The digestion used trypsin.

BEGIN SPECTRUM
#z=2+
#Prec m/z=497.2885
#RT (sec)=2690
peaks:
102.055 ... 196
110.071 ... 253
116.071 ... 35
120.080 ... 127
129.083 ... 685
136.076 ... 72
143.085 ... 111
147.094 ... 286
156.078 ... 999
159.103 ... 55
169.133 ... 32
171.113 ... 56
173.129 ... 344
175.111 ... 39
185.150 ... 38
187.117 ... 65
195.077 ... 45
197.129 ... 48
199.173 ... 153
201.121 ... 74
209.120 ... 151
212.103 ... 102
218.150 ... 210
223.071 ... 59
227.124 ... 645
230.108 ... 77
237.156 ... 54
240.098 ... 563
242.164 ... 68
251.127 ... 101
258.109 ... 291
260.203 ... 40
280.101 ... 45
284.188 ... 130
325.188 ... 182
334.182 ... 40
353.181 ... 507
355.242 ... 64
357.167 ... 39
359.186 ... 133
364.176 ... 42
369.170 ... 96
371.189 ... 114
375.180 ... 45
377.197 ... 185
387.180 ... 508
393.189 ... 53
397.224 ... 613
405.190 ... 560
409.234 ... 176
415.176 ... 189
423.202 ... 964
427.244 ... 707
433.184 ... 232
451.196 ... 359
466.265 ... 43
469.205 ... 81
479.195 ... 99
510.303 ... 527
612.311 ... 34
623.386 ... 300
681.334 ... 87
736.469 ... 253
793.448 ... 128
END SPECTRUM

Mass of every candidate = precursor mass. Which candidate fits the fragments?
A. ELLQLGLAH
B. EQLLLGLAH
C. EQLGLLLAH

Selected: B, EQLLLGLAH. Matching the b and y ions to the spectrum gives 3 for A, 7 for B and 5 for C.

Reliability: 0.99
Fragment matches: 102.055 a1, 110.071 H immonium, 156.078 y1, 240.098 b2-H2O, 258.109 b2, 353.181 b3-H2O, 371.189 b3, 397.224 y4, 466.265 b4-H2O, 510.303 y5, 623.386 y6, 736.469 y7